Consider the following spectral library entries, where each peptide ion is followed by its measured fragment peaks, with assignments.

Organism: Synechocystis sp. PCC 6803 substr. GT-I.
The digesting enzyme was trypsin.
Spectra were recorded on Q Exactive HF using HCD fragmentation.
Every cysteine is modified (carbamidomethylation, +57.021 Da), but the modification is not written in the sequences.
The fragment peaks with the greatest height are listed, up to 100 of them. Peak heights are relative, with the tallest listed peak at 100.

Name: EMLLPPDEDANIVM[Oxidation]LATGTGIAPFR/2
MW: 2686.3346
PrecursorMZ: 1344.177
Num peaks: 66
185.092 1
199.181 1
210.025 2
233.095 4 a2
243.079 1 b2-H2O
261.090 21 b2
304.189 1
310.139 2 internal-PPD
328.168 2
356.164 7 b3-H2O
358.143 1
374.174 23 b3
419.240 7 y3
439.182 4 internal-PPDE
471.227 2
487.258 2 b4
490.276 5 y4
554.209 7 internal-PPDED
625.248 3 internal-PPDEDA
660.381 3 y6
739.288 3
818.452 5 y8
824.380 2
835.351 1
852.375 5
919.501 6 y9
951.441 4
990.537 8 y10
1053.021 2
1060.543 1
1069.050 27 y21-CH4SO 2+
1092.049 3 y21-H2O 2+
1092.544 6 y21-NH3 2+
1098.481 1
1101.049 63 y21 2+
1101.551 100 y21 2+ 13C
1103.620 3 y11
1157.588 1 y22 2+
1186.663 3 y12-CH4SO
1211.552 1
1250.657 5 y12
1282.609 1
1285.731 4 y13-CH4SO
1335.828 1
1349.726 7 y13
1398.808 1 y14-CH4SO
1462.806 2 y14
1512.852 1 y15-CH4SO
1576.847 2 y15
1577.871 2
1583.883 1 y16-CH4SO
1584.905 2
1647.892 3 y16
1648.891 4 y16 13C
1762.908 2 y17
1763.911 2 y17 13C
1891.947 2 y18
1892.964 2 y18 13C
2006.980 1 y19
2040.040 3 y20-CH4SO
2104.039 5 y20
2105.044 7 y20 13C
2137.096 10 y21-CH4SO
2184.084 2
2201.093 17 y21
2202.096 28 y21 13C
P(correct): 99%

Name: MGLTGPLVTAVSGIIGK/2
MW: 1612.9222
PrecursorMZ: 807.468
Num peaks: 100
116.816 2
118.436 2
120.081 4
129.102 4 y1-H2O
136.076 2
140.838 2
143.117 2 internal-GL-CO
147.113 3 y1
155.082 3 internal-GP
159.076 2 internal-TG
159.092 3
171.113 4 internal-GL
175.119 3
178.053 2
183.149 11 internal-PL-CO
185.165 2
186.123 2 y2-H2O
187.144 2 internal-LT-CO
189.069 31 b2
197.128 3 internal-LT-H2O
204.135 20 y2
210.026 3
211.144 12 internal-PL
215.139 10 internal-LT
226.156 2
245.095 2
254.150 8 internal-GLT-H2O
256.129 3 internal-TGP
257.128 4
262.694 2
268.166 4 internal-GPL
272.105 2
272.145 2
272.161 15 internal-GLT
285.124 3
286.158 2
302.154 25 b3
303.135 22
304.217 8
310.212 5 internal-PLV
311.171 5
317.219 24 y3
329.128 9
329.183 4 internal-GLTG
339.239 4
341.218 14 internal-GIIG
347.138 3
358.179 3
366.215 3
369.213 7 internal-LTGP
375.205 4 a4
384.225 8
385.191 16 b4-H2O
403.201 19 b4
414.215 3
428.252 3
432.229 14 a5
440.287 7
442.212 10 b5-H2O
460.224 14 b5
460.259 2
468.282 13
472.287 3
482.296 4 internal-PLVTA
484.073 2
487.324 13 y5
501.302 3
511.287 2
529.298 4
539.321 7
574.356 26 y6
577.863 24 y12 2+
581.367 3 internal-PLVTAV
606.371 3 y13 2+
638.389 3
642.379 3
652.347 4 b7-H2O
656.893 3 y14 2+
670.356 4 b7
673.424 16 y7
680.258 4
725.419 4
741.433 3 a8
744.463 20 y8
748.972 3
751.413 3 b8-H2O
769.427 8 b8
798.473 11
801.664 4
838.506 4
845.509 100 y9
895.523 7
941.510 3 b10
944.577 45 y10
1008.612 3
1057.660 10 y11
1154.572 4
1154.716 75 y12
1211.737 67 y13
1312.785 24 y14
P(correct): 99%

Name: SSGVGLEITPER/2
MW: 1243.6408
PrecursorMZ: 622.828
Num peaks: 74
86.097 27 immonium L/I
102.055 2 immonium E
129.066 3
129.102 20 internal-GV-CO
136.076 2
143.118 3 internal-GL-CO
147.076 6 a2
157.061 4 b2-H2O
157.098 3 internal-GV
171.113 3 internal-GL
175.072 7 b2
175.119 9 y1
185.165 4
199.181 22
213.160 3
214.082 32 b3-H2O
214.118 3 internal-GVG
215.139 2 internal-IT
216.135 2
226.119 2 internal-SGV-H2O
227.176 11
232.093 25 b3
243.134 2 internal-LE
244.129 2 internal-SGV
285.156 6
286.140 2
299.208 4
300.155 4 internal-GLE
303.166 29 a4
313.150 3 b4-H2O
327.202 2 internal-GVGL
331.162 8 b4
342.178 2
352.161 2
353.146 3
360.187 3 a5
370.173 6 b5-H2O
384.188 7 y3-NH3
388.182 4 b5
399.224 4 internal-VGLE
401.215 21 y3
437.250 2
438.234 2
456.245 3
458.237 2
465.246 2
473.272 5 a6
483.257 4 b6-H2O
485.234 2 y4-NH3
501.269 3 b6
502.263 26 y4
526.790 3 y10-H2O 2+
539.258 4
594.285 2
602.313 2 a7
612.300 2 b7-H2O
613.822 4 precursor-H2O 2+
615.347 33 y5
630.312 2 b7
651.384 2
652.386 3
702.321 4
726.379 4 y6-H2O
744.389 55 y6
803.369 6
827.888 2
857.473 16 y7
870.469 2
897.487 1
914.495 100 y8
918.395 9
1013.564 5 y9
1017.464 18
1070.584 8 y10
P(correct): 99%

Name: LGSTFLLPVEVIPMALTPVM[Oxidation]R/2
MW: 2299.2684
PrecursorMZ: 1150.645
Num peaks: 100
175.119 2 y1
211.420 2
227.175 2
228.134 8
249.123 3
261.160 4
298.140 3
318.145 3 internal-STF-H2O
318.181 2
322.187 4
323.172 2
326.171 3 internal-PVE
327.203 2
336.155 2 internal-STF
341.182 2 b4-H2O
341.218 9
344.197 2 internal-TFL-H2O
362.207 5 internal-TFL
374.245 3 internal-FLL
375.166 2
393.176 3 internal-GSTF
425.239 6 internal-PVEV
427.255 2
431.229 4
431.266 3
440.287 2
454.274 3 y4-CH4SO
457.282 3
460.257 2
461.239 4
470.239 3
475.292 3 internal-TFLL
478.266 5 a5
488.250 10 b5-H2O
506.261 13 b5
518.274 6 y4
526.251 3
538.325 5 internal-PVEVI
544.313 2
555.326 3 y5-CH4SO
556.312 7
570.366 2
573.340 2
574.323 7
583.323 11
591.351 10 a6
601.335 20 b6-H2O
619.346 18 b6
668.409 3 y6-CH4SO
669.398 4
687.407 5
696.408 9
704.434 8 a7
714.419 9 b7-H2O
732.428 9 b7
841.388 2
895.530 2
925.547 27
967.540 16 y9-CH4SO
1024.616 7
1031.538 30 y9
1080.627 5 y10-CH4SO
1125.704 4
1125.949 2
1129.699 2
1131.100 2
1131.313 2
1134.315 2
1134.699 3
1135.110 2
1137.706 5
1139.708 3
1141.521 2
1143.498 3
1144.614 6 y10
1146.212 3
1146.476 3
1146.724 9
1146.966 8
1147.490 5
1147.910 5
1148.111 2
1148.310 4
1148.526 5
1148.875 2
1179.692 3 y11-CH4SO
1243.695 6 y11
1252.725 6
1308.732 4 y12-CH4SO
1372.732 6 y12
1380.786 9
1471.800 3 y13
1479.851 3
1504.857 73 y14-CH4SO
1568.855 100 b15
1617.940 8 y15-CH4SO
1681.940 12 b16
1731.026 2 y16-CH4SO
1732.024 3 y16-CH4SO 13C
1795.023 3 y16
P(correct): 95%

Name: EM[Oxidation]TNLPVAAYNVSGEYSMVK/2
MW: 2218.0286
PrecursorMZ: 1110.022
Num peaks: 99
167.082 2
169.134 3 internal-PV-CO
188.103 1 internal-TN-CO
195.076 1
196.061 4
197.129 2 internal-PV
209.363 6
213.087 2 b2-CH4SO
216.098 9 internal-TN
231.080 1
246.181 3 y2
249.090 2 a2
259.075 17 b2-H2O
268.166 4 internal-PVA
277.085 12 b2
329.182 6 internal-TNL
339.203 4 internal-PVAA
342.112 3
345.148 2
357.178 1
360.122 6 b3-H2O
363.133 1 internal-M[Oxidation]TN
377.222 2 y3
378.133 3 b3
390.169 1
391.128 2
392.156 1
410.168 2
411.132 2
428.158 4
429.142 4
446.169 4
448.222 2 internal-AYNV
456.155 10
458.225 2
464.254 6 y4
474.165 19 b4-H2O
475.151 4 b4-NH3
476.215 3 internal-M[Oxidation]TNL
492.176 12 b4
502.267 2 internal-PVAAY
504.213 2
519.257 1
523.251 8
541.263 6 b5-CH4SO
542.229 2
559.253 4
560.238 3
569.239 3
570.222 3
571.259 1
577.265 8 a5
587.249 33 b5-H2O
599.285 1
605.260 23 b5
616.309 3 internal-PVAAYN
627.317 6 y5
715.377 5
754.306 1
756.361 2 y6
801.381 2 b7
802.397 1
807.894 5 y15 2+
813.382 7 y7
864.439 2 y16 2+
872.417 2 b8
900.413 18 y8
943.454 2 b9
955.419 1
988.475 4
999.480 7 y9
1001.478 1
1113.526 14 y10
1151.538 3
1194.495 1
1220.567 1 b11
1221.563 1 b11 13C
1231.711 2
1238.568 2
1276.589 21 y11
1292.588 1
1347.625 21 y12
1351.598 1
1352.605 1
1363.620 1
1369.613 2
1401.645 1 y13-NH3
1418.662 28 y13
1434.661 1
1468.680 3
1517.727 5 y14
1566.778 3
1596.771 3 y15-H2O
1597.768 5 y15-NH3
1614.784 100 y15
1630.785 6
1727.869 6 y16
1841.914 2 y17
1942.954 2 y18
P(correct): 99%